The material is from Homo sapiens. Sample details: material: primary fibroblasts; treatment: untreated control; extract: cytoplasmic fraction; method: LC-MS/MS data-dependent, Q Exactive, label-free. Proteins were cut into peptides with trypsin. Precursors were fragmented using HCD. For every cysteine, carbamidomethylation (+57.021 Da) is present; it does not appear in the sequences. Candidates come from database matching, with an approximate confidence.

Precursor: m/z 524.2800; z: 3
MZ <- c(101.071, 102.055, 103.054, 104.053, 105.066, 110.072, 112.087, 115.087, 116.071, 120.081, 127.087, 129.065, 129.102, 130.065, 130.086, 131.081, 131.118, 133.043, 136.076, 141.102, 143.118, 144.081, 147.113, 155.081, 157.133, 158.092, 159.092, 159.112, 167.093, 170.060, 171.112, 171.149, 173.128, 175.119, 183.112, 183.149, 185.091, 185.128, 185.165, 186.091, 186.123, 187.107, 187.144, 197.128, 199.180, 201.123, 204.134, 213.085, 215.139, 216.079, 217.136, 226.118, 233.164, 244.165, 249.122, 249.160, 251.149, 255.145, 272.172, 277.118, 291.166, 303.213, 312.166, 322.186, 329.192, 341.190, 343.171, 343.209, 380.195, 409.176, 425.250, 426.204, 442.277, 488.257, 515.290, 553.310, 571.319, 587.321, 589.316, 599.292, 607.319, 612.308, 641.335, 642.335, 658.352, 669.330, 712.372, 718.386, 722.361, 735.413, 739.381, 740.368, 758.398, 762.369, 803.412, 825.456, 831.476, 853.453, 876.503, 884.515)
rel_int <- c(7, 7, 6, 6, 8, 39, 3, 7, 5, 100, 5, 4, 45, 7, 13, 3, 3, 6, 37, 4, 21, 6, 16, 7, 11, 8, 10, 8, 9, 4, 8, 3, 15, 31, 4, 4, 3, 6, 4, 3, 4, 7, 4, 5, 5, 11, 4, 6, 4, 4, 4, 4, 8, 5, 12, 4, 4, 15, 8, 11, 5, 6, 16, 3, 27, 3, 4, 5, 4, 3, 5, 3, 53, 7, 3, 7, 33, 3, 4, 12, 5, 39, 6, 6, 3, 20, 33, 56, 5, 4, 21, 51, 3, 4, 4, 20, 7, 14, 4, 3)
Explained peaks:
* 175.119 = y1 +R
* 272.172 = y2 +P
* 329.192 = y3 +G
* 442.277 = y4 +L
* 571.319 = y5 +E
* 718.386 = y6 +F
* 831.476 = y7 +I
* 187.107 = b2 +SV
* 343.209 = b3 +R
* 612.308 = b6 +GPN(deam)
* 669.330 = b7 +G
* 740.368 = b8 +A
* 853.453 = b9 +I
* 158.092 = y1-17
* 255.145 = y2-17
* 312.166 = y3-17
* 425.250 = y4-17
* 553.310 = y5-18
* 722.361 = b8-18
* 641.335 = b13-18(2+)
* 159.112 = a2
* 712.372 = a8
* 825.456 = a9
* 101.071 = internal-GA-28
* 127.087 = internal-GP-28
* 129.065 = internal-GA
* 143.118 = internal-LG-28
* 155.081 = internal-GP
* 157.133 = internal-AI-28
* 171.112 = internal-LG
* 185.091 = internal-PN(deam)-28
* 185.128 = internal-AI
* 213.085 = internal-PN(deam)
* 249.122 = internal-FE-28
* 277.118 = internal-FE
* 102.055 = imm E
* 112.087 = imm R-17
* 120.081 = imm F
Suggested sequence: SVRGPN(deam)GAIFELGPR (probable)
Modifications: deamidation on N6 | Theoretical neutral mass: 1569.8263 Da | Matched intensity: 60% | Bond coverage: 11 of 14 | Protein match: Protoporphyrinogen oxidase (PPOX, P50336) | Neutral mass: 1569.818 Da | Stretches of unproven order: S1-V2, G4-N6